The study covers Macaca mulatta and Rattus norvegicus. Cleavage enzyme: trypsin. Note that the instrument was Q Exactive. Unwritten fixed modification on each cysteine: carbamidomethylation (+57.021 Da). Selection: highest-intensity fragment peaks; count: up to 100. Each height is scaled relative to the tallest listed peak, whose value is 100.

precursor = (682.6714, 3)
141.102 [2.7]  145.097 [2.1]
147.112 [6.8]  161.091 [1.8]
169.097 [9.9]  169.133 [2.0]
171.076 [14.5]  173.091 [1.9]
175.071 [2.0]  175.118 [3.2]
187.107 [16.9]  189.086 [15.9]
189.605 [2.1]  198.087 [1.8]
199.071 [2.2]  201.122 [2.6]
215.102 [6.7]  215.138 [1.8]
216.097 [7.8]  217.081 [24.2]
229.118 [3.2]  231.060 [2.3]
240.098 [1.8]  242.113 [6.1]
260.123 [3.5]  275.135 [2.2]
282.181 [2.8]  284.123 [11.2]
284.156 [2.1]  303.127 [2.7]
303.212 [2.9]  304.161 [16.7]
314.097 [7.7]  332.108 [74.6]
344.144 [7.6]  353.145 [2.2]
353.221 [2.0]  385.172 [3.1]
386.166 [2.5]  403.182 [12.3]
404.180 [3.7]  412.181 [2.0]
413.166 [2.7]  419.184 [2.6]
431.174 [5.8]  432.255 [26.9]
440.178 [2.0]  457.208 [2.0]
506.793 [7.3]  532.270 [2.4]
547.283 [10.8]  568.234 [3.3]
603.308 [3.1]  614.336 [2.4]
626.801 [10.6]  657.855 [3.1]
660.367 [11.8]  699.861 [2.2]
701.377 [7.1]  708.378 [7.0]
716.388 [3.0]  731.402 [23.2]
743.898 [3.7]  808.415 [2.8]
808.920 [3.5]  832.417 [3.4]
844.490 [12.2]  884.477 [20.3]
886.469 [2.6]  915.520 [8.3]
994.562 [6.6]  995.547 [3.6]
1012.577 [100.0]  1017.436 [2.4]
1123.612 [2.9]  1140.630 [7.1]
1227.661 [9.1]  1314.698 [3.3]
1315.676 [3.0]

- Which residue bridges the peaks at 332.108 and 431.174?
  Measured gap 99.066 versus residue mass 99.068: a match to valine (V).

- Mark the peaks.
  internal PA-CO 141.102; internal AT-CO 145.097; y1 147.112; internal PA 169.097; internal AT 173.091; internal SS 175.071; internal DV-CO 187.107; a2 189.086; internal SQ-H2O 198.087; b2-H2O 199.071; internal VE-CO 201.122; internal DV 215.102; internal SQ 216.097; b2 217.081; internal VE 229.118; internal DD 231.060; internal ATS-H2O 242.113; internal ATS 260.123; internal PAL 282.181; internal SSQ 303.127; y2 303.212; b3-H2O 314.097; b3 332.108; internal DVE 344.144; a4 403.182; b4-H2O 413.166; b4 431.174; y3 432.255; y9++ 506.793; y4 547.283; y11++ 614.336; y12++ 657.855; y5 660.367; y13-NH3++ 699.861; y13++ 708.378; y6 731.402; y14++ 743.898; y15++ 808.415; y15++ M+1 808.920; y7 844.490; y8 915.520; y9-H2O 994.562; y9-NH3 995.547; y9 1012.577; y10-NH3 1123.612; y10 1140.630; y11 1227.661; y12 1314.698

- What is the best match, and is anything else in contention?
  TDDVEATSSQPALALDERK (almost certain, 99%)